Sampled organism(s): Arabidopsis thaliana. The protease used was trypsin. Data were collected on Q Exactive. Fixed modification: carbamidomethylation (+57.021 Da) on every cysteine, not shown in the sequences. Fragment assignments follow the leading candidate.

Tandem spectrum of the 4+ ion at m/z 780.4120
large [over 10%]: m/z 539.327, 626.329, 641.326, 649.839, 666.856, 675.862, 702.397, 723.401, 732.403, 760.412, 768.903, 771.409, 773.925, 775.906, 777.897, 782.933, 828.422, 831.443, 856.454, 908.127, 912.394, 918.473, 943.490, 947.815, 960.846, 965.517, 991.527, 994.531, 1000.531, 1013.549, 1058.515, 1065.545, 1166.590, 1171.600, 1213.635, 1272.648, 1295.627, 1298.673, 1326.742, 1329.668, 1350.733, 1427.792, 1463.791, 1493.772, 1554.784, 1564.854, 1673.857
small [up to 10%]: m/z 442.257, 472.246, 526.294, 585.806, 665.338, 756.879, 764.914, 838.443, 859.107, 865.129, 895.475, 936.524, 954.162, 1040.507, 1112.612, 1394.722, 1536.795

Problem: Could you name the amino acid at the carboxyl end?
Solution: Lysine, K.

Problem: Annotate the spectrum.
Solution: y4 = 526.294, y5 +D = 641.326, y7 +SK = 856.454, y8 +S = 943.490, y8(2+) = 472.246, y9 +D = 1058.515, y10 +I = 1171.600, y11 +T = 1272.648, y12 +G = 1329.668, y12(2+) = 665.338, y14 +PQ = 1554.784, y14(2+) = 777.897, y15(2+) +T = 828.422, y26(3+) = 960.846, y27(3+) +T = 994.531, b11(2+) = 626.329, b12 +V = 1350.733, b12(2+) = 675.862, b13 +I = 1463.791, b13(2+) = 732.403, b14 +T = 1564.854, b14(2+) = 782.933, b15(2+) +P = 831.443, b16(2+) +Q = 895.475, b24(3+) = 865.129, b25(3+) +E = 908.127, b27(3+) +HI = 991.527, y7-18 = 838.443, y9-18 = 1040.507, y14-18 = 1536.795, b12-18(2+) = 666.856, b13-18(2+) = 723.401, b14-18(2+) = 773.925, b18-18(2+) = 965.517, b22-18(2+) = 1166.590, precursor-18(4+) = 775.906

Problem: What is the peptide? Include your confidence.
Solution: {"HTEALFGRPEIVITPQGTIDSSKDEHIK": "confident"}